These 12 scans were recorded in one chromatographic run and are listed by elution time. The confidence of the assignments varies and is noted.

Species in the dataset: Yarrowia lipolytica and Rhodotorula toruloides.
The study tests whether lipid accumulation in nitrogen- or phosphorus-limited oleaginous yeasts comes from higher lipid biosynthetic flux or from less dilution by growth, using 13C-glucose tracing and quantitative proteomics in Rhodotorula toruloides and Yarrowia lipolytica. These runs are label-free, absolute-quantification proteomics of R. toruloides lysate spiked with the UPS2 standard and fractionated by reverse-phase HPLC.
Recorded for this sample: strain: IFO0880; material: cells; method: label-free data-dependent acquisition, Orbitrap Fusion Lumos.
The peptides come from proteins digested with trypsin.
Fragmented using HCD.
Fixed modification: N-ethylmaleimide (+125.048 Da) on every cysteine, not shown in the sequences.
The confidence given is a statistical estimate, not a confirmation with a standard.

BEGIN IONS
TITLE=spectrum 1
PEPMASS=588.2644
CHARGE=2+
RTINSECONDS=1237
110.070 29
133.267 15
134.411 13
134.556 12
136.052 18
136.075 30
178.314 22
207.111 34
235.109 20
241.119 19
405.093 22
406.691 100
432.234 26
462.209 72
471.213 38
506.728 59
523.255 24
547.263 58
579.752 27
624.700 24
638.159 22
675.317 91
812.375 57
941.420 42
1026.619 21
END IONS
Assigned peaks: 432.23 (y3 +AWR) | 547.26 (y4 +D) | 675.32 (y5 +Q) | 812.38 (y6 +H) | 406.69 (y6++) | 941.42 (y7 +E) | 471.21 (y7++) | 506.73 (y8++ +A) | 235.11 (b2 +YA) | 462.21 (y7-H2O++) | 207.11 (a2) | 579.75 (prec-NH3++) | 110.07 (immonium H) | 136.08 (immonium Y)
First choice: YAEHQDAWR [almost certain]
Mods: none; Calculated mass: 1174.5156 Da; Error: -1.1 ppm; Intensity explained: 76%

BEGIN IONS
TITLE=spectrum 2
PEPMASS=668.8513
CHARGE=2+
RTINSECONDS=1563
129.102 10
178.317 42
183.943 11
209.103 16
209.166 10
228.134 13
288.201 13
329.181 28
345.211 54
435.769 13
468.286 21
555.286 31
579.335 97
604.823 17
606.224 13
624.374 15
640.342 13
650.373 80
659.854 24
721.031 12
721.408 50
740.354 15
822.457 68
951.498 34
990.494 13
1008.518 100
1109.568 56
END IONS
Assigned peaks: 288.20 (y2 +LR) | 579.34 (y5 +PGH) | 650.37 (y6 +A) | 721.41 (y7 +A) | 822.46 (y8 +T) | 951.50 (y9 +E) | 1008.52 (y10 +G) | 1109.57 (y11 +T) | 555.29 (y11++) | 604.82 (y12++ +V) | 640.34 (y13++ +A) | 228.13 (b3 +GAV) | 329.18 (b4 +T) | 740.35 (b9-H2O)
First choice: GAVTGETAAPGHLR [almost certain]
Mods: none; Calculated mass: 1335.6895 Da; Error: -1.1 ppm; Intensity explained: 71%

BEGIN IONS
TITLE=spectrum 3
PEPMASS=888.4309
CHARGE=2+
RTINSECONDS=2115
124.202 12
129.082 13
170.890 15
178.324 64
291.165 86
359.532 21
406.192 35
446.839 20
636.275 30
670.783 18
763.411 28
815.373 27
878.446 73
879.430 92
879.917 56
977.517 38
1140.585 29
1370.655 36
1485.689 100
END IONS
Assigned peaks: 291.17 (y3 +GSK) | 406.19 (y4 +D) | 636.28 (y6 +TE) | 763.41 (b7) | 878.45 (b8 +D) | 977.52 (b9 +V) | 1140.59 (b10 +Y) | 1370.66 (b12 +TE) | 1485.69 (b13 +D) | 815.37 (b15++ +GS) | 879.43 (prec-H2O++) | 879.92 (prec-NH3++)
First choice: REHGALVDVYTEDGSK [highly likely]
Mods: none; Calculated mass: 1774.8486 Da; Error: -0.8 ppm; Intensity explained: 79%

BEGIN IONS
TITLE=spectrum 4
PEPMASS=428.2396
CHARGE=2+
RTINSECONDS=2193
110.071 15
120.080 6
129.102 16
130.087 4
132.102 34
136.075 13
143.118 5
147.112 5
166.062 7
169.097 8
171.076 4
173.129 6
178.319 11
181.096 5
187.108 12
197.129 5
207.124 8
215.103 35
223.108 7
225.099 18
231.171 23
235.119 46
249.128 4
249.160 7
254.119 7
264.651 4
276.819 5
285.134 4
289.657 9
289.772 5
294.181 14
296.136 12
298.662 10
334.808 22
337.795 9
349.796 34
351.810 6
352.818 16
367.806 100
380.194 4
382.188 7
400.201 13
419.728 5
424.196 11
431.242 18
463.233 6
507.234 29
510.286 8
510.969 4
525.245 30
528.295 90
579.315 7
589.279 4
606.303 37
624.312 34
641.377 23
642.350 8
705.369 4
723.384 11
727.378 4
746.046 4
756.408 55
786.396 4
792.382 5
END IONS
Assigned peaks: 147.11 (y1 +K) | 294.18 (y2 +F) | 431.24 (y3 +H) | 528.30 (y4 +P) | 264.65 (y4++) | 641.38 (y5 +I) | 756.41 (y6 +D) | 215.10 (b2 +VD) | 129.10 (y1-H2O) | 130.09 (y1-NH3) | 510.29 (y4-H2O) | 187.11 (a2) | 419.73 (prec-NH3++) | 382.19 (internal PHF) | 463.23 (internal DIPH) | 110.07 (immonium H) | 120.08 (immonium F)
First choice: VDIPHFK [almost certain]
Mods: none; Calculated mass: 854.4650 Da; Error: -0.5 ppm; Intensity explained: 33%

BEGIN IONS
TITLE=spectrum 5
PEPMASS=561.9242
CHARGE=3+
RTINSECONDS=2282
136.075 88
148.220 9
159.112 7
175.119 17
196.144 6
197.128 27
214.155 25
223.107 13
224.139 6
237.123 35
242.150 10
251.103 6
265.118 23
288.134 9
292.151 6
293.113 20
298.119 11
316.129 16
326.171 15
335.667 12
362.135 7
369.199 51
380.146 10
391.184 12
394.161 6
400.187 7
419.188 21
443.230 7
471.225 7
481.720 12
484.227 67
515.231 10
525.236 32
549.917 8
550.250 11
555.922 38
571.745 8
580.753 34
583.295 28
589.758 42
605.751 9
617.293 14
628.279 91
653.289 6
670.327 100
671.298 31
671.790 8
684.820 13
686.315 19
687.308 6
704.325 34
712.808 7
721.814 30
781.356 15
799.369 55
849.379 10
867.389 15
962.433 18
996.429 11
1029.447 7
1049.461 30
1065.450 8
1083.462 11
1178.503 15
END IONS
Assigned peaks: 175.12 (y1 +R) | 369.20 (y3 +GH) | 484.23 (y4 +D) | 583.30 (y5 +V) | 292.15 (y5++) | 670.33 (y6 +S) | 335.67 (y6++) | 799.37 (y7 +E) | 400.19 (y7++) | 962.43 (y8 +Y) | 481.72 (y8++) | 1049.46 (y9 +S) | 525.24 (y9++) | 1178.50 (y10 +E) | 589.76 (y10++) | 721.81 (y12++ +TY) | 242.15 (b2 +QL) | 781.36 (y7-H2O) | 391.18 (y7-H2O++) | 580.75 (y10-H2O++) | 712.81 (y12-H2O++) | 224.14 (b2-H2O) | 326.17 (b3-NH3) | 617.29 (b5-H2O) | 704.33 (b6-H2O) | 867.39 (b7-H2O) | 996.43 (b8-H2O) | 1083.46 (b9-H2O) | 214.16 (a2) | 555.92 (prec-H2O+++) | 223.11 (internal SY-CO) | 237.12 (internal TY-CO) | 251.10 (internal SY) | 265.12 (internal TY) | 293.11 (internal YE) | 362.14 (internal YES-H2O) | 380.15 (internal YES) | 394.16 (internal TYE) | 136.08 (immonium Y)
First choice: QLTYESYESVDGHR [almost certain]
Mods: none; Calculated mass: 1682.7536 Da; Error: -1.7 ppm; Intensity explained: 73%

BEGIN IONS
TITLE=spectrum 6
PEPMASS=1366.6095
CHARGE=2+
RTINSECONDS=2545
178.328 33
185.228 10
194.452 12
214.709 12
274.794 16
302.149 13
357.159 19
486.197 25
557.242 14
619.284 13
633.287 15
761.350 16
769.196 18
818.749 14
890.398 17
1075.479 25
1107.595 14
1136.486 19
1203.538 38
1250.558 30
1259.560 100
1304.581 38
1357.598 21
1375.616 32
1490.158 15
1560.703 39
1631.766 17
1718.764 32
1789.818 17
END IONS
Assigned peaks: 633.29 (y6) | 761.35 (y7 +Q) | 890.40 (y8 +E) | 1075.48 (y10 +GQ) | 1203.54 (y12 +GA) | 1304.58 (y13 +T) | 1375.62 (y14 +A) | 1560.70 (y16 +GQ) | 1631.77 (y17 +A) | 1718.76 (y18 +S) | 1789.82 (y19 +A) | 1259.56 (y26++) | 1357.60 (b14) | 1250.56 (y26-H2O++) | 357.16 (internal PMQ) | 557.24 (internal PMQEA)
First choice: DVPMQEAATASAGQATGAGQEQGSDQAR [highly likely]
Mods: none; Calculated mass: 2731.2104 Da; Error: -2.2 ppm; Intensity explained: 69%

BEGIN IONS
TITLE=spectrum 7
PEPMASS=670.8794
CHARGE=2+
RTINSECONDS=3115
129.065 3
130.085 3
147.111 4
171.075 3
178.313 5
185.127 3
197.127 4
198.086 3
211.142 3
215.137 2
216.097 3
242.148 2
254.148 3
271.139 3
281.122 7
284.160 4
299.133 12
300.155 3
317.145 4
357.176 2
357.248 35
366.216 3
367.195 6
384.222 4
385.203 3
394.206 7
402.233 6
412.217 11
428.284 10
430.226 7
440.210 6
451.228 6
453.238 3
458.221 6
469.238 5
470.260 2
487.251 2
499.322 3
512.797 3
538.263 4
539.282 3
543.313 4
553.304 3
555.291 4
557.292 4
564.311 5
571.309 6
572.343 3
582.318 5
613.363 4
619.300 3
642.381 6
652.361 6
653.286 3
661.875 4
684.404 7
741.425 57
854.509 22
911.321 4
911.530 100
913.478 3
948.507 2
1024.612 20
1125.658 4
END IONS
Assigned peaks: 147.11 (y1 +K) | 357.25 (y3 +PL) | 428.28 (y4 +A) | 499.32 (y5 +A) | 613.36 (y6 +N) | 684.40 (y7 +A) | 741.43 (y8 +G) | 854.51 (y9 +L) | 911.53 (y10 +G) | 1024.61 (y11 +L) | 1125.66 (y12 +T) | 129.07 (b2 +AG) | 216.10 (b3 +S) | 317.15 (b4 +T) | 430.23 (b5 +L) | 487.25 (b6 +G) | 913.48 (b11) | 130.09 (y1-NH3) | 198.09 (b3-H2O) | 299.13 (b4-H2O) | 412.22 (b5-H2O) | 469.24 (b6-H2O) | 582.32 (b7-H2O) | 402.23 (a5) | 661.88 (prec-H2O++) | 197.13 (internal TL-H2O) | 211.14 (internal PL) | 215.14 (internal TL) | 242.15 (internal LGA)
First choice: AGSTLGLGANAAPLK [almost certain]
Mods: none; Calculated mass: 1339.7460 Da; Error: -1.3 ppm; Intensity explained: 71%

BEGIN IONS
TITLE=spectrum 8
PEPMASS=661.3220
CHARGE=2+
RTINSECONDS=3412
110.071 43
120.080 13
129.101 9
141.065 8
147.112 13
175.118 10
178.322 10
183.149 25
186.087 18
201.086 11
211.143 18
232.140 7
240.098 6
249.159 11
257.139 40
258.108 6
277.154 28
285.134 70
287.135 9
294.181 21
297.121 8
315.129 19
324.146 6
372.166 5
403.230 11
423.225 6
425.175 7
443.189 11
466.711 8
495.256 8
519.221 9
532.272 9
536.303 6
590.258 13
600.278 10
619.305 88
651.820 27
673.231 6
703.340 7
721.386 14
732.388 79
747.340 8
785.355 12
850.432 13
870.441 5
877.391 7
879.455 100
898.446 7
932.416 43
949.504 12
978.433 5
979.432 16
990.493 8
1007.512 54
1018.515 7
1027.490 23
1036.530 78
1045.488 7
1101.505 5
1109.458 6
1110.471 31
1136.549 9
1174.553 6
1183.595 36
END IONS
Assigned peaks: 175.12 (y1 +R) | 403.23 (y3 +VE) | 532.27 (y4 +E) | 619.31 (y5 +S) | 732.39 (y6 +I) | 879.46 (y7 +F) | 1007.51 (y8 +Q) | 1136.55 (y9 +E) | 186.09 (b3 +GGA) | 315.13 (b4 +E) | 443.19 (b5 +Q) | 590.26 (b6 +F) | 703.34 (b7 +I) | 287.14 (y2-NH3) | 990.49 (y8-NH3) | 495.26 (y8-H2O++) | 297.12 (b4-H2O) | 425.18 (b5-H2O) | 240.10 (internal GAE-H2O) | 258.11 (internal GAE) | 120.08 (immonium F)
First choice: GGAEQFISEVER [almost certain]
Mods: none; Calculated mass: 1320.6310 Da; Error: -1.2 ppm; Intensity explained: 40%
Probably co-isolated: HFSVEGQLEFK, 2+, precursor 660.83. Ions: 147.11 (y1) | 285.13 (b2) | 294.18 (y2) | 372.17 (b3) | 423.23 (y3) | 536.30 (y4) | 600.28 (b5) | 721.39 (y6) | 785.36 (b7) | 850.43 (y7) | 898.45 (b8) | 1036.53 (y9) | 1174.55 (b10) | 1183.60 (y10)

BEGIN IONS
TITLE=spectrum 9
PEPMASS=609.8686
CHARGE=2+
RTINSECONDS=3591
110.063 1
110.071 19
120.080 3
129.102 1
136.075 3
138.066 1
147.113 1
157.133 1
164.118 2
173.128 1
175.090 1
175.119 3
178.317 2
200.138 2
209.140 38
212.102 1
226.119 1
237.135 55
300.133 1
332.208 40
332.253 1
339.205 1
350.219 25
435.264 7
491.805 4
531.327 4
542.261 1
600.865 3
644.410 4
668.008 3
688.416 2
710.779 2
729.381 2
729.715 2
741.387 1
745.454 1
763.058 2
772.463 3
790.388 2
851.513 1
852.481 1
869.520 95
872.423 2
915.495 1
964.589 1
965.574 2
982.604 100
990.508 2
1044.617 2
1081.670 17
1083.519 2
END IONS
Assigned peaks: 175.12 (y1 +R) | 531.33 (y5) | 644.41 (y6 +L) | 772.46 (y7 +Q) | 869.52 (y8 +P) | 435.26 (y8++) | 982.60 (y9 +L) | 491.81 (y9++) | 1081.67 (y10 +V) | 237.14 (b2 +HV) | 350.22 (b3 +L) | 688.42 (b6 +PQL) | 1044.62 (b10) | 851.51 (y8-H2O) | 964.59 (y9-H2O) | 965.57 (y9-NH3) | 332.21 (b3-H2O) | 209.14 (a2) | 600.87 (prec-H2O++) | 226.12 (internal PQ) | 339.21 (internal LPQ) | 110.07 (immonium H)
First choice: HVLPQLGSLVR [almost certain]
Mods: none; Calculated mass: 1217.7244 Da; Error: -1.5 ppm; Intensity explained: 90%

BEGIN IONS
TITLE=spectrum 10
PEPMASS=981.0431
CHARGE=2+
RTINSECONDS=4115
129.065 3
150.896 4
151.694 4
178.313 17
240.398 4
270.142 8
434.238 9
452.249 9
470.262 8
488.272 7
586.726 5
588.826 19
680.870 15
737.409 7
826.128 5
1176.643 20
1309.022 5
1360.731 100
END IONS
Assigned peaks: 1176.64 (y10) | 588.83 (y10++) | 1360.73 (y12 +PS) | 680.87 (y12++) | 737.41 (y13++ +L) | 488.27 (b5) | 270.14 (b3-H2O) | 470.26 (b5-H2O)
First choice: LSSLSLPSPPNLTHTIQR [about even]

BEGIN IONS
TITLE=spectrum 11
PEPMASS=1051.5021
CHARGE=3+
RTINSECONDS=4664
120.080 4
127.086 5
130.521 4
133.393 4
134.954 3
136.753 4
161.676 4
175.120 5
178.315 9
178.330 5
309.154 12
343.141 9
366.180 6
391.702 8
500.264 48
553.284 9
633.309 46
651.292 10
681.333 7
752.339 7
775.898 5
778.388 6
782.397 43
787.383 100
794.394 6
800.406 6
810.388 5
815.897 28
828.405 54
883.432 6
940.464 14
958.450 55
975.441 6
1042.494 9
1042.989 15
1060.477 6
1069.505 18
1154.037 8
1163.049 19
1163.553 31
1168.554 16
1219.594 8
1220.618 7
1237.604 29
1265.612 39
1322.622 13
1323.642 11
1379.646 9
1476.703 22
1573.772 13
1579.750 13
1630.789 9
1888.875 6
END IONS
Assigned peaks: 175.12 (y1 +R) | 500.26 (y4 +PPM) | 782.40 (y8) | 391.70 (y8++) | 883.43 (y9 +T) | 940.46 (y10 +G) | 1168.55 (y12 +PM) | 1265.61 (y13 +P) | 633.31 (y13++) | 1322.62 (y14 +G) | 1379.65 (y15 +G) | 1476.70 (y16 +P) | 1573.77 (y17 +P) | 787.38 (y17++) | 1630.79 (y18 +G) | 815.90 (y18++) | 958.45 (y21++ +PGM) | 1042.49 (y23++ +PA) | 1163.05 (y26++ +PGS) | 1219.59 (y27++ +L) | 828.41 (b9) | 1069.51 (b12 +PGS) | 1237.60 (b14 +PA) | 1579.75 (b18) | 681.33 (y15-H2O++) | 778.39 (y17-H2O++) | 1154.04 (y26-H2O++) | 810.39 (b9-H2O) | 800.41 (a9) | 309.15 (internal GPPG) | 343.14 (internal PMGG) | 120.08 (immonium F) | 1042.99 (y23++ M+1) | 1163.55 (y26++ M+1)
First choice: FAGPPMGGLPGSPAPGMGPPGGPPMGTPGGAPPMR [highly likely]
Mods: none; Calculated mass: 3151.4864 Da; Error: -0.6 ppm; Intensity explained: 86%

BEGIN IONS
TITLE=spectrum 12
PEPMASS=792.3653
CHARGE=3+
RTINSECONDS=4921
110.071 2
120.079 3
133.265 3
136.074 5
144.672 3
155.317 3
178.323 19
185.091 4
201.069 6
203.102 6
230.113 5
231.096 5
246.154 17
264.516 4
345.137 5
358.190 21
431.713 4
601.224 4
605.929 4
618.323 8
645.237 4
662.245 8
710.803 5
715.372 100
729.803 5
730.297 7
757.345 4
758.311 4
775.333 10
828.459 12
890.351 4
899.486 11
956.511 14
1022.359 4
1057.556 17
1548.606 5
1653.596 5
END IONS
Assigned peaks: 246.15 (y2 +AR) | 618.32 (y6) | 715.37 (y7 +P) | 358.19 (y7++) | 828.46 (y8 +L) | 899.49 (y9 +A) | 956.51 (y10 +G) | 1057.56 (y11 +T) | 231.10 (b2 +TE) | 345.14 (b3 +N) | 662.25 (b6 +MDA) | 775.33 (b7 +I) | 890.35 (b8 +D) | 758.31 (b7-NH3) | 203.10 (a2) | 185.09 (internal PS) | 230.11 (internal TGA)
First choice: TENMDAIDTCVTGALPSVADAR [almost certain]
Mods: only the fixed ones; Calculated mass: 2374.0781 Da; Error: -1.7 ppm; Intensity explained: 72%